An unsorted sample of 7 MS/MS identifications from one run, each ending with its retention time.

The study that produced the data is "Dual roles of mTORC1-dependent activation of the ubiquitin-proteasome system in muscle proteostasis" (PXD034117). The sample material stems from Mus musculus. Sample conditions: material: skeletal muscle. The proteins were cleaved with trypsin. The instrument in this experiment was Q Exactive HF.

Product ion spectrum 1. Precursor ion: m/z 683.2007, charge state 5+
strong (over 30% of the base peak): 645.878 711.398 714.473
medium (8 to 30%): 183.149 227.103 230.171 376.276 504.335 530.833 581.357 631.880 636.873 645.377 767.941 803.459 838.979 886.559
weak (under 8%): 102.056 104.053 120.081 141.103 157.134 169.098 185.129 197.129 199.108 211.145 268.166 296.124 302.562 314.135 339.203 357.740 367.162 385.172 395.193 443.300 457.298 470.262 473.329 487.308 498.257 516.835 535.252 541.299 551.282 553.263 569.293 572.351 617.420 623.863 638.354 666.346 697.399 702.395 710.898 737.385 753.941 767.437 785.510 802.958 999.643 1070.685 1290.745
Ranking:
* [TMT6plex]-K[TMT6plex]GPTAFTEMLAAPAPESALAITAPIQK[TMT6plex] - 99%
Annotation: [(376.276, "y1"), (504.335, "y2"), (617.420, "y3"), (714.473, "y4"), (357.740, "y4(2+)"), (785.510, "y5"), (886.559, "y6"), (999.643, "y7"), (1070.685, "y8"), (457.298, "b5(2+)"), (530.833, "b6(2+)"), (581.357, "b7(2+)"), (1290.745, "b8"), (645.878, "b8(2+)"), (711.398, "b9(2+)"), (767.941, "b10(2+)"), (803.459, "b11(2+)"), (838.979, "b12(2+)"), (487.308, "y2-17"), (572.351, "b7-18(2+)"), (636.873, "b8-18(2+)"), (702.395, "b9-18(2+)"), (141.103, "internal-AP-28"), (157.134, "internal-LA-28"), (169.098, "internal-AP"), (183.149, "internal-PI-28"), (185.129, "internal-LA"), (199.108, "internal-PT"), (211.145, "internal-PI"), (227.103, "internal-PE"), (296.124, "internal-PES-18"), (314.135, "internal-PES"), (339.203, "internal-PIQ"), (385.172, "internal-APES"), (395.193, "internal-PAPE"), (498.257, "internal-PESAL"), (553.263, "internal-PAPESA"), (569.293, "internal-PESALA"), (102.056, "immonium E"), (104.053, "immonium M"), (120.081, "immonium F"), (230.171, "tag ion")]
RT (min): 88.6

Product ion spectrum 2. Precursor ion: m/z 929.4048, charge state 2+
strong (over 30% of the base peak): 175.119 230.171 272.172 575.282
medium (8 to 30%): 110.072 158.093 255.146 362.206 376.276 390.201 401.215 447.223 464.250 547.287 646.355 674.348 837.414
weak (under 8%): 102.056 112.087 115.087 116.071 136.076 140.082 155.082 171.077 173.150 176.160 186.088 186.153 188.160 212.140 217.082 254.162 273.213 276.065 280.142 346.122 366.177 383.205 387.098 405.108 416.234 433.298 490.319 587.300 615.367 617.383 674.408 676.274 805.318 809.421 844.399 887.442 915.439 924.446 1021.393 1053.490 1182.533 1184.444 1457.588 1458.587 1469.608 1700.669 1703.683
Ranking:
* [TMT6plex]-C[Carbamidomethyl]GQVYSEEC[Carbamidomethyl]DEPR - 99%
Annotation: [(175.119, "y1"), (272.172, "y2"), (401.215, "y3"), (676.274, "y5"), (805.318, "y6"), (1021.393, "y8"), (1184.444, "y9"), (390.201, "b1"), (447.223, "b2"), (575.282, "b3"), (674.348, "b4"), (837.414, "b5"), (924.446, "b6"), (1053.490, "b7"), (1182.533, "b8"), (1457.588, "b10"), (158.093, "y1-17"), (254.162, "y2-18"), (255.146, "y2-17"), (383.205, "y3-18"), (362.206, "a1"), (547.287, "a3"), (646.355, "a4"), (809.421, "a5"), (186.088, "internal-GQ"), (217.082, "internal-SE"), (276.065, "internal-C[Carbamidomethyl]D"), (387.098, "internal-EC[Carbamidomethyl]D-18"), (405.108, "internal-EC[Carbamidomethyl]D"), (102.056, "immonium E"), (112.087, "immonium R-17"), (136.076, "immonium Y"), (230.171, "tag ion"), (1458.587, "b10 13C")]
RT (min): 24.6

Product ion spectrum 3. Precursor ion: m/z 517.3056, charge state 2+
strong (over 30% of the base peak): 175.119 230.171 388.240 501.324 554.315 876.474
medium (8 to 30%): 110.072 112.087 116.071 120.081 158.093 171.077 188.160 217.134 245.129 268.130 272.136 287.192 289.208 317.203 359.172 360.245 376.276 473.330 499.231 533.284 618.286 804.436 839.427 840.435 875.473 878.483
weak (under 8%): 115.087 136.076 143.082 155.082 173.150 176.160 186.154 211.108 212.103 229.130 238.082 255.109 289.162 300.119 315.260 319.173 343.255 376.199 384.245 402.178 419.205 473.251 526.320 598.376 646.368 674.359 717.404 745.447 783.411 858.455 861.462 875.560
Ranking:
* [TMT6plex]-SALPFNR - 99%
Annotation: [(175.119, "y1"), (289.162, "y2"), (533.284, "y4"), (646.368, "y5"), (717.404, "y6"), (317.203, "b1"), (388.240, "b2"), (501.324, "b3"), (598.376, "b4"), (745.447, "b5"), (158.093, "y1-17"), (272.136, "y2-17"), (419.205, "y3-17"), (289.208, "a1"), (360.245, "a2"), (473.330, "a3"), (217.134, "internal-PF-28"), (245.129, "internal-PF"), (359.172, "internal-PFN"), (112.087, "immonium R-17"), (120.081, "immonium F"), (230.171, "tag ion")]
RT (min): 37.4

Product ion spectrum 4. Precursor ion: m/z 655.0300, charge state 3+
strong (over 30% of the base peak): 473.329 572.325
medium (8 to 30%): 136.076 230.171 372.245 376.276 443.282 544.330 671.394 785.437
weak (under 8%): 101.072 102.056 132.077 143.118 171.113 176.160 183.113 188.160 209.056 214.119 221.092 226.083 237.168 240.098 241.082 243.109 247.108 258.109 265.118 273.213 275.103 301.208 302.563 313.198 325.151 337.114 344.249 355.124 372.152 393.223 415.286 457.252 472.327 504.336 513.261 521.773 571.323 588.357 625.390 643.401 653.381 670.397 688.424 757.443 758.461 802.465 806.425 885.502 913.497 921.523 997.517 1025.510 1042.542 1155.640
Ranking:
* [TMT6plex]-AAAEVNQEYGLDPK[TMT6plex] - 90%
Annotation: [(376.276, "y1"), (473.329, "y2"), (237.168, "y2(2+)"), (588.357, "y3"), (758.461, "y5"), (921.523, "y6"), (301.208, "b1"), (372.245, "b2"), (443.282, "b3"), (572.325, "b4"), (671.394, "b5"), (785.437, "b6"), (913.497, "b7"), (1042.542, "b8"), (653.381, "b5-18"), (1025.510, "b8-17"), (273.213, "a1"), (344.249, "a2"), (415.286, "a3"), (544.330, "a4"), (643.401, "a5"), (757.443, "a6"), (885.502, "a7"), (143.118, "internal-GL-28"), (171.113, "internal-GL"), (214.119, "internal-VN"), (221.092, "internal-YG"), (240.098, "internal-QE-18"), (243.109, "internal-NQ"), (258.109, "internal-QE"), (372.152, "internal-NQE"), (101.072, "immonium Q"), (102.056, "immonium E"), (136.076, "immonium Y"), (230.171, "tag ion")]
RT (min): 45.2

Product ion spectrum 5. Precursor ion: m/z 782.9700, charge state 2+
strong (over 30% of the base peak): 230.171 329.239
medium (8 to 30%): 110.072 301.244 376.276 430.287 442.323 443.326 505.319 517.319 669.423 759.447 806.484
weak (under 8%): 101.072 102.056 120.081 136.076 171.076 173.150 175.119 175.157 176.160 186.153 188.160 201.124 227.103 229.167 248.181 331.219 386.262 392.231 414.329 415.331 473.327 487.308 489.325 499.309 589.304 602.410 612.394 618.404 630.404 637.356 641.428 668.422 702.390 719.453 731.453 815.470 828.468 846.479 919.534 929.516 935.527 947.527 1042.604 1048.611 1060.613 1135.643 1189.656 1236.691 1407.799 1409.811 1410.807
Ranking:
* [TMT6plex]-VTSLESTLEK[TMT6plex] - 99%
Annotation: [(376.276, "y1"), (505.319, "y2"), (618.404, "y3"), (719.453, "y4"), (806.484, "y5"), (935.527, "y6"), (1048.611, "y7"), (1135.643, "y8"), (1236.691, "y9"), (329.239, "b1"), (430.287, "b2"), (517.319, "b3"), (630.404, "b4"), (759.447, "b5"), (846.479, "b6"), (947.527, "b7"), (1060.613, "b8"), (1189.656, "b9"), (487.308, "y2-18"), (499.309, "b3-18"), (612.394, "b4-18"), (828.468, "b6-18"), (929.516, "b7-18"), (1042.604, "b8-18"), (301.244, "a1"), (489.325, "a3"), (602.410, "a4"), (731.453, "a5"), (919.534, "a7"), (201.124, "internal-SL"), (102.056, "immonium E"), (230.171, "tag ion")]
RT (min): 57.9

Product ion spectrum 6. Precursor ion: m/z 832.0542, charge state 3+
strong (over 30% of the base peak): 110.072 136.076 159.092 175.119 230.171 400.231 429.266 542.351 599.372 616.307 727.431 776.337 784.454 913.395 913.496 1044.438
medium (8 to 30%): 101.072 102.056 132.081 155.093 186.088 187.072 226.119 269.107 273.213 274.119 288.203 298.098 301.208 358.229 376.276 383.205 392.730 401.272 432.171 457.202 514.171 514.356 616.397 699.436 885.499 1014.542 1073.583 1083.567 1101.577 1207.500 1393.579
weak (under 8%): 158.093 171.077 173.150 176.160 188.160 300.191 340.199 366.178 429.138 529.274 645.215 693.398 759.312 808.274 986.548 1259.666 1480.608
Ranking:
* [TMT6plex]-AGALGQGETSWYMHC[Carbamidomethyl]SEPQR - 99%
Annotation: [(175.119, "y1"), (400.231, "y3"), (529.274, "y4"), (616.307, "y5"), (776.337, "y6"), (913.395, "y7"), (457.202, "y7(2+)"), (1044.438, "y8"), (1207.500, "y9"), (1393.579, "y10"), (1480.608, "y11"), (301.208, "b1"), (358.229, "b2"), (429.266, "b3"), (542.351, "b4"), (599.372, "b5"), (727.431, "b6"), (784.454, "b7"), (913.496, "b8"), (1014.542, "b9"), (1101.577, "b10"), (158.093, "y1-17"), (383.205, "y3-17"), (759.312, "y6-17"), (1083.567, "b10-18"), (273.213, "a1"), (401.272, "a3"), (514.356, "a4"), (699.436, "a6"), (885.499, "a8"), (986.548, "a9"), (1073.583, "a10"), (186.088, "internal-GQ"), (187.072, "internal-GE"), (226.119, "internal-PQ"), (269.107, "internal-MH"), (274.119, "internal-SW"), (298.098, "internal-HC[Carbamidomethyl]"), (429.138, "internal-MHC[Carbamidomethyl]"), (432.171, "internal-YMH"), (514.171, "internal-HC[Carbamidomethyl]SE"), (101.072, "immonium Q"), (102.056, "immonium E"), (110.072, "immonium H"), (136.076, "immonium Y"), (159.092, "immonium W"), (230.171, "tag ion")]
RT (min): 48.8

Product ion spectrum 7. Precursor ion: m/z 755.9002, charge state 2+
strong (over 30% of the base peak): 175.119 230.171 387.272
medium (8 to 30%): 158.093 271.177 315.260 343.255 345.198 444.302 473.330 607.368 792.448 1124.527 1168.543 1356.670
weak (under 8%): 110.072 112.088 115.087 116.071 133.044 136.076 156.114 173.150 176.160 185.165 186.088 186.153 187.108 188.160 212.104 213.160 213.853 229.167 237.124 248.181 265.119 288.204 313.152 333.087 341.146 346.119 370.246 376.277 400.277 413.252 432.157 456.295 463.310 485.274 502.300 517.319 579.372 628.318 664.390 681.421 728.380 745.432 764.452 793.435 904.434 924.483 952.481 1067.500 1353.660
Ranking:
* [TMT6plex]-ITYGQC[Carbamidomethyl]GDVLR - 99%
Annotation: [(175.119, "y1"), (288.204, "y2"), (387.272, "y3"), (502.300, "y4"), (904.434, "y8"), (1067.500, "y9"), (1168.543, "y10"), (343.255, "b1"), (444.302, "b2"), (607.368, "b3"), (664.390, "b4"), (792.448, "b5"), (952.481, "b6"), (1124.527, "b8"), (158.093, "y1-17"), (271.177, "y2-17"), (370.246, "y3-17"), (485.274, "y4-17"), (315.260, "a1"), (579.372, "a3"), (764.452, "a5"), (924.483, "a6"), (185.165, "internal-VL-28"), (186.088, "internal-GQ"), (213.160, "internal-VL"), (237.124, "internal-TY-28"), (265.119, "internal-TY"), (333.087, "internal-C[Carbamidomethyl]GD"), (346.119, "internal-GQC[Carbamidomethyl]"), (432.157, "internal-C[Carbamidomethyl]GDV"), (112.088, "immonium R-17"), (133.044, "immonium C(cam)"), (136.076, "immonium Y"), (230.171, "tag ion")]
RT (min): 46.5